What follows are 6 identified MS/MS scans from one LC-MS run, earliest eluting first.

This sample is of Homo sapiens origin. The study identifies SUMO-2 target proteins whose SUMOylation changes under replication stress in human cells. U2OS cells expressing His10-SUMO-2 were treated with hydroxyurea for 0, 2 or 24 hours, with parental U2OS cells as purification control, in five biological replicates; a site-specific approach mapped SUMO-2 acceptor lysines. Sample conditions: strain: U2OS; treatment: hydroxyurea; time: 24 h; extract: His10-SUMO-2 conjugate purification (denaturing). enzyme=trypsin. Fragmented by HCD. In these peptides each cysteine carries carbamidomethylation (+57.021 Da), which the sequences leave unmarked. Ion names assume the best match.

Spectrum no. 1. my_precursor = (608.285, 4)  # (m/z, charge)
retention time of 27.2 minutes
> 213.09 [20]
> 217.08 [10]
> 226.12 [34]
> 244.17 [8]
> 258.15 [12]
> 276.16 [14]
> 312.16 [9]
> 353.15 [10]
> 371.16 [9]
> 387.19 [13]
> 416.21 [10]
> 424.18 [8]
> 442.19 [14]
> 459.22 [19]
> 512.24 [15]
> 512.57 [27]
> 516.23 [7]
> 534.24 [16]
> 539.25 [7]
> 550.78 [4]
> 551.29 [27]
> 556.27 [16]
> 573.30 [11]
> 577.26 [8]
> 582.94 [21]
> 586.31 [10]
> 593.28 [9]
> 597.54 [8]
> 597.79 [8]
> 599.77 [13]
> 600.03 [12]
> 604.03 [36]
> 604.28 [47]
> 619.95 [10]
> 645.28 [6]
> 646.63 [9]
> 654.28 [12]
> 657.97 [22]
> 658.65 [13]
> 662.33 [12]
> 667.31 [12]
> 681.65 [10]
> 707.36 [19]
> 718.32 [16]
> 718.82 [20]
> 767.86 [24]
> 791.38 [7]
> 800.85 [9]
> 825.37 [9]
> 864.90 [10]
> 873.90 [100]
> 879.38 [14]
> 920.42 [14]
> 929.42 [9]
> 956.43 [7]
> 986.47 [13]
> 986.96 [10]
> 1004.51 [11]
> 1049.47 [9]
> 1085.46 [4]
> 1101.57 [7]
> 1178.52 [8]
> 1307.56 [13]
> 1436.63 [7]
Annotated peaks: y2 276.16; y4 534.24; y5 662.33; y6 791.38; y7 920.42; y8 1049.47; y9 1178.52; y10 1307.56; y10 2+ 654.28; y11 2+ 718.32; y12 2+ 767.86; y12 3+ 512.24; y13 2+ 825.37; y14 2+ 873.90; y14 3+ 582.94; y16 3+ 657.97; y17 3+ 681.65; b4 459.22; b5 556.27; y2-H2O 258.15; y3-H2O 387.19; y4-H2O 516.23; y10-H2O 2+ 645.28; y14-H2O 2+ 864.90; y15-NH3 2+ 929.42; b3-NH3 371.16; b4-NH3 442.19; b5-NH3 539.25; b6-NH3 667.31; b8-NH3 879.38; precursor-NH3 4+ 604.03; PD internal 213.09; TD internal 217.08; PQ internal 226.12; PDV internal 312.16; y12 3+ M+1 512.57; precursor-NH3 4+ M+1 604.28; y11 2+ M+1 718.82
Candidate: [+43.0058]-KTDAPQPDVKEEEEEKEEEK (0.99)
Share of listed intensity explained: 72%
Measured neutral mass: 2429.111 Da

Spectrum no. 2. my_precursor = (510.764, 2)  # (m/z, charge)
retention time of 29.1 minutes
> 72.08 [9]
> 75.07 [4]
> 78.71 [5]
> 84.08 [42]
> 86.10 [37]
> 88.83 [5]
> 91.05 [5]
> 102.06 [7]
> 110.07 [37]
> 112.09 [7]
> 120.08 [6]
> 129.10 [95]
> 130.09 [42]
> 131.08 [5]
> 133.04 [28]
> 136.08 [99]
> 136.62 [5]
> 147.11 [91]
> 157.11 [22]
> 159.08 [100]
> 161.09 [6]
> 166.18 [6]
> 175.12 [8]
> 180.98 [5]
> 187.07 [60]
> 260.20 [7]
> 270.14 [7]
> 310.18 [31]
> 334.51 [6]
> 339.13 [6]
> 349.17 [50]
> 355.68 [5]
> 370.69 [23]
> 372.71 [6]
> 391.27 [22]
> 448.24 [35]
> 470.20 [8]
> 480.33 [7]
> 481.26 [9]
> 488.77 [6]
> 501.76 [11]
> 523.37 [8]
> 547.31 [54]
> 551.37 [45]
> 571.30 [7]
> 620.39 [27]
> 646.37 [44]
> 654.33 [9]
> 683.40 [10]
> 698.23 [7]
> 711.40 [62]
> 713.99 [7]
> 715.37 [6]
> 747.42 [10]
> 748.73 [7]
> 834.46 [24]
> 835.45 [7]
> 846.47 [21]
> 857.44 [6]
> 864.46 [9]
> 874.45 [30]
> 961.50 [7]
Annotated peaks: y1 147.11; y3 349.17; y4 448.24; y5 547.31; y6 646.37; y7 747.42; y8 834.46; b2 187.07; y1-H2O 129.10; y1-NH3 130.09; a2 159.08; precursor-H2O 2+ 501.76; Imm-V 72.08; Imm-K-NH3 84.08
Candidate: N[+0.9840]ASTVVVSDK (0.99)
Share of listed intensity explained: 48%
Measured neutral mass: 1019.513 Da

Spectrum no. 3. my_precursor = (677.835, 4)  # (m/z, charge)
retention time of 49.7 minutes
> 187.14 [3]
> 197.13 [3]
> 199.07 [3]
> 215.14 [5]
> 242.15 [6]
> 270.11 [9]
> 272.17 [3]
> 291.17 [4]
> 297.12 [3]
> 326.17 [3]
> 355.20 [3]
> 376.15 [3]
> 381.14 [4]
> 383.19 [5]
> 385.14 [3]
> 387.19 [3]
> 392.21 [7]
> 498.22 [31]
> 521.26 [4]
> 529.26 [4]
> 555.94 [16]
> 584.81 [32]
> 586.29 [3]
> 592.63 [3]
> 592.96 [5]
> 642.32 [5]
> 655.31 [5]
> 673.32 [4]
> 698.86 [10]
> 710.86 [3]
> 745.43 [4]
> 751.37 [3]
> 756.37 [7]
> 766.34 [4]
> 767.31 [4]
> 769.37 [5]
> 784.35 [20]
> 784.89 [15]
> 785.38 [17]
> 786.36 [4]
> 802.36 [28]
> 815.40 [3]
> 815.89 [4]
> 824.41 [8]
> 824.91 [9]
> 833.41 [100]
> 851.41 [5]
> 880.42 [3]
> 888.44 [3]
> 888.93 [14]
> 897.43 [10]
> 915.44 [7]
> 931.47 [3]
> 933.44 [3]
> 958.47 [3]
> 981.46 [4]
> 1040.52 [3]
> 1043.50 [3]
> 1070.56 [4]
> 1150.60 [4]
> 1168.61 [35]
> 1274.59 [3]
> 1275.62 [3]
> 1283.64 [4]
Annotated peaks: y3 291.17; y4 392.21; y5 521.26; y9 958.47; y11 1168.61; y11 2+ 584.81; y12 1283.64; y12 2+ 642.32; y13 2+ 698.86; y14 2+ 756.37; y15 2+ 784.89; y16 2+ 833.41; y16 3+ 555.94; y17 2+ 897.43; b2 215.14; b5 529.26; b7 673.32; b8 802.36; b9 915.44; b10 1043.50; y11-H2O 1150.60; y16-H2O 2+ 824.41; y16-NH3 2+ 824.91; y17-H2O 2+ 888.44; y17-NH3 2+ 888.93; b2-H2O 197.13; b3-H2O 326.17; b4-H2O 383.19; b7-H2O 655.31; b8-H2O 784.35; a2 187.14; IQ internal 242.15; PGD internal 270.11; GSEI internal 387.19; PGDLD internal 498.22
Candidate: LTEGQGSEIQPGDLDPLSRGHETSGK (0.99)
Share of listed intensity explained: 79%
Measured neutral mass: 2707.311 Da

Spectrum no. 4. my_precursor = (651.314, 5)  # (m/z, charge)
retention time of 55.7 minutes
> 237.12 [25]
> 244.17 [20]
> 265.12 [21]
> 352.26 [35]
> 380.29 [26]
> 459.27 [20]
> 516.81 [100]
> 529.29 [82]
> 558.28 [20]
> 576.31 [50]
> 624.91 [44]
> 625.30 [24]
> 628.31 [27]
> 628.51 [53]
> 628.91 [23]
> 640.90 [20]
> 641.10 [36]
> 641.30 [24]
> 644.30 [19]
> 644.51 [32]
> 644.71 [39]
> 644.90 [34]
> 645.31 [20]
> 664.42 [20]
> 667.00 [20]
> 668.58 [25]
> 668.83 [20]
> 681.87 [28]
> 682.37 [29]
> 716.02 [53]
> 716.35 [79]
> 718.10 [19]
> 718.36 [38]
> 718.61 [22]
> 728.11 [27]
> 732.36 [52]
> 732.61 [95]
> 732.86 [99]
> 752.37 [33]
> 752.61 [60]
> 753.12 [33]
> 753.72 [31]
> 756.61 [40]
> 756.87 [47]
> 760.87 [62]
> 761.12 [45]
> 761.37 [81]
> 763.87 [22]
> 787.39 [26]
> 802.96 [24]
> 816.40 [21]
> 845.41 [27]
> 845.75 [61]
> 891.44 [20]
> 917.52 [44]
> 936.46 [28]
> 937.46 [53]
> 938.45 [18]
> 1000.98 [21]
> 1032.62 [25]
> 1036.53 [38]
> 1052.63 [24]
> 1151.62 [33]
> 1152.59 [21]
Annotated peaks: y8 917.52; y8 2+ 459.27; y10 1151.62; y10 2+ 576.31; y18 3+ 667.00; y19 3+ 716.02; y20 3+ 753.72; y21 3+ 787.39; y22 3+ 816.40; y23 3+ 845.41; y29 5+ 628.31; b13-NH3 2+ 668.83; y29 5+ M+1 628.51; y19 3+ M+1 716.35; y23 3+ M+1 845.75
Candidate: DPNGPTHSSTLFVRDDGSSMSFYVRPSPAK (0.90)
Share of listed intensity explained: 24%
Measured neutral mass: 3251.534 Da

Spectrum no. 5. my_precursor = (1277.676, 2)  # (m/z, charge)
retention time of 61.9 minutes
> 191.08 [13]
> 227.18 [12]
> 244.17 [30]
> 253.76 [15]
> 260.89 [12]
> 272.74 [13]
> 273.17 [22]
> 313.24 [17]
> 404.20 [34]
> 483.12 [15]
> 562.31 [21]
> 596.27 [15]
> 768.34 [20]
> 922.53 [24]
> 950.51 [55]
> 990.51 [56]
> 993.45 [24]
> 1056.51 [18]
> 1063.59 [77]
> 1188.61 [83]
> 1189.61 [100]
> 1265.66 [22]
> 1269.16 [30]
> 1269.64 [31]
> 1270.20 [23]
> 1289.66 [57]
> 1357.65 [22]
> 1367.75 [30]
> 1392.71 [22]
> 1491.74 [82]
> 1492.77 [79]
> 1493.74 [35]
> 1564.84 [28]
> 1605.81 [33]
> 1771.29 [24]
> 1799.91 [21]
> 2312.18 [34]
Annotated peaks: y2 244.17; y3 404.20; y8 990.51; y10 1188.61; y11 1289.66; y13 1491.74; b2 227.18; b9 950.51; b10 1063.59; b15 1564.84; precursor-NH3 2+ 1269.16; y10 M+1 1189.61
Candidate: LIIQSSNGHITTTPTPTQFLCPK (0.90)
Share of listed intensity explained: 52%
Measured neutral mass: 2553.337 Da

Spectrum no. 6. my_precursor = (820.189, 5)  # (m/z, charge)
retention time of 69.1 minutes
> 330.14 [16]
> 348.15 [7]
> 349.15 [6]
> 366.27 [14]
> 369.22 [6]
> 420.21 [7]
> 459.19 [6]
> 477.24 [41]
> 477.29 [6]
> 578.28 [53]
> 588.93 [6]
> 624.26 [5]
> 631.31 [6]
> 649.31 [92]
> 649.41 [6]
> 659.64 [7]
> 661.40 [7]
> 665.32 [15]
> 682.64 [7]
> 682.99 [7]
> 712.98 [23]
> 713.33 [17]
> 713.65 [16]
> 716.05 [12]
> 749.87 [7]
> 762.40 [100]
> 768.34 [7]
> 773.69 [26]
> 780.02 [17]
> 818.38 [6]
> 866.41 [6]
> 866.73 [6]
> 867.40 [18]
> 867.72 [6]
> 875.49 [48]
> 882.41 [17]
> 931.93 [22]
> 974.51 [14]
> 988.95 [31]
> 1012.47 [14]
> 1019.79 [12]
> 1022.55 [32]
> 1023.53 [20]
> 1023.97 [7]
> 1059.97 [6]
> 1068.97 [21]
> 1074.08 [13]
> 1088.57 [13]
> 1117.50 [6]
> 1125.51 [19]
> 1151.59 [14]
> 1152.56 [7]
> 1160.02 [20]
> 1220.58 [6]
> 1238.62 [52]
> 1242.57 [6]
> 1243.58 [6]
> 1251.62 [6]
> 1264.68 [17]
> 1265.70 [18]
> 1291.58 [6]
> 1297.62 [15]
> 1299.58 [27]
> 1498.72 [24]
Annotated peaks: y4 420.21; y5 477.24; y6 578.28; y7 649.31; y8 762.40; y9 875.49; y10 1022.55; y11 1151.59; y12 1238.62; y14 1498.72; y14 2+ 749.87; b17 2+ 882.41; b18 2+ 931.93; b19 2+ 988.95; b19 3+ 659.64; b20 2+ 1068.97; b20 3+ 712.98; b21 2+ 1125.51; b23 2+ 1242.57; b24 2+ 1299.58; b24 3+ 866.73; y7-H2O 631.31; b20-H2O 2+ 1059.97; b22-H2O 2+ 1160.02; PYS-H2O internal 330.14; PYS internal 348.15; SFN internal 349.15; PYSEF internal 624.26
Candidate: SNNTSKPSHSVDAHTAEVNCLSFNPYSEFILATGSADK at M+1 (0.90)
Share of listed intensity explained: 65%
Measured neutral mass: 4095.909 Da (M+1 peak)